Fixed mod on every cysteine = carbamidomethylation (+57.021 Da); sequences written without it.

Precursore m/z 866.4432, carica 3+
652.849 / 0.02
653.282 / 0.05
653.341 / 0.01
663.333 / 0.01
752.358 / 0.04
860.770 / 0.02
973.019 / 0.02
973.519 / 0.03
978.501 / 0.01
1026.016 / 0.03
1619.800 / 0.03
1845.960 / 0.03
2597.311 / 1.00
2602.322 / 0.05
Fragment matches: 653.282 y_6; 752.358 y_7; 663.333 b_6; 652.849 b_12 2+; 1619.800 b_15; 1845.960 b_17; 973.019 b_18 2+; 860.770 p-NH3 3+; 2597.311 p; 973.519 b_18 2+ iso1
Putative peptide: LASYIDQAKKDADAEIIVGGNYDK [0.60]
Measured neutral mass: 2596.308 Da

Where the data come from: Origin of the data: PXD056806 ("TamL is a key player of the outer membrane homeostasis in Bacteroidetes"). Sample from Flavobacterium johnsoniae. The study asks what the TamA-like lipoprotein TamL does in the Bacteroidota Flavobacterium johnsoniae, using an IPTG-controlled TamL depletion strain. Cells were grown with IPTG (TamL expressed) or without it (TamL depleted), and outer membrane fractions and outer membrane vesicles were compared by label-free proteomics, with lipidomics and pull-downs as further analyses. Conditions of this sample: medium: CYE medium. Digestion was done with trypsin. Acquired on timsTOF Pro.